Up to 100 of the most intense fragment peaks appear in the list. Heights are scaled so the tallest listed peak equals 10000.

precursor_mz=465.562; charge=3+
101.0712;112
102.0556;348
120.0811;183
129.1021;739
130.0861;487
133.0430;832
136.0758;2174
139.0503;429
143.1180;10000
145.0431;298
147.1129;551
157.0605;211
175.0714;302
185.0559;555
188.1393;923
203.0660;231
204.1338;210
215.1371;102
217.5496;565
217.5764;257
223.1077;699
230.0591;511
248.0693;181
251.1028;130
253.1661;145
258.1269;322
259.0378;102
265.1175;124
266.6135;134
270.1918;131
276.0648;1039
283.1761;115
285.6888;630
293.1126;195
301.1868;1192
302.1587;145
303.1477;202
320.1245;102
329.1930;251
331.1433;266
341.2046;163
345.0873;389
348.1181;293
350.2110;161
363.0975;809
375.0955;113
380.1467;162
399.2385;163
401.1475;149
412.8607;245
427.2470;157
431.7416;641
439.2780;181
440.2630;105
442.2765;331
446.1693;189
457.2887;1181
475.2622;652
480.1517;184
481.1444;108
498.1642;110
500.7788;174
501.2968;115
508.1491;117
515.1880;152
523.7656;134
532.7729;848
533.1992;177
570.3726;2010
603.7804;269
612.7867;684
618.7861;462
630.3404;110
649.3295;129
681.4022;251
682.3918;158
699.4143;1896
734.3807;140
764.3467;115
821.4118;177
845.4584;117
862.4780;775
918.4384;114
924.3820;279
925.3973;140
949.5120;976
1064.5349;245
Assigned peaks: [(147.1129, "y1"), (204.1338, "y2"), (301.1868, "y3"), (457.2887, "y4"), (570.3726, "y5"), (285.6888, "y5^2"), (699.4143, "y6"), (350.2110, "y6^2"), (862.4780, "y7"), (431.7416, "y7^2"), (949.5120, "y8"), (475.2622, "y8^2"), (1064.5349, "y9"), (532.7729, "y9^2"), (612.7867, "y10^2"), (331.1433, "b2"), (446.1693, "b3"), (533.1992, "b4"), (129.1021, "y1-H2O"), (130.0861, "y1-NH3"), (283.1761, "y3-H2O"), (439.2780, "y4-H2O"), (440.2630, "y4-NH3"), (681.4022, "y6-H2O"), (682.3918, "y6-NH3"), (341.2046, "y6-H2O^2"), (845.4584, "y7-NH3"), (523.7656, "y9-H2O^2"), (603.7804, "y10-H2O^2"), (515.1880, "b4-H2O"), (143.1180, "a1"), (303.1477, "a2"), (175.0714, "DS-CO internal"), (185.0559, "DS-H2O internal"), (203.0660, "DS internal"), (223.1077, "SY-CO internal"), (248.0693, "C(+57.02)D-CO internal"), (251.1028, "SY internal"), (265.1175, "YE-CO internal"), (270.1918, "IR internal"), (276.0648, "C(+57.02)D internal"), (293.1126, "YE internal"), (345.0873, "C(+57.02)DS-H2O internal"), (363.0975, "C(+57.02)DS internal"), (380.1467, "SYE internal"), (102.0556, "E immonium"), (133.0430, "C(cam) immonium"), (136.0758, "Y immonium")]
Putative IDs: {"(+57.02)-LC(+57.02)DSYEIRPGK": 0.90}
Mods: carbamidomethylation on the N-terminus and carbamidomethylation on C2
Calculated monoisotopic mass: 1393.6660 Da
Intensity explained: 80%
Cleavages seen: 10 of 10
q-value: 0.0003
Source protein: Heterogeneous nuclear ribonucleoprotein R (HNRNPR, O43390)
Precursor neutral mass: 1393.664 Da
Order not shown by the fragments: none

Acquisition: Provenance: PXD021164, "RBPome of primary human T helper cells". Sample source (organism): Homo sapiens. Sample conditions: material: CD4+ T helper cells (TH0 culture); treatment: UV crosslinking; extract: oligo-dT RNA interactome capture eluate, RNase treated. The protease used was trypsin. The instrument in this experiment was Q Exactive HF; ions were fragmented by HCD.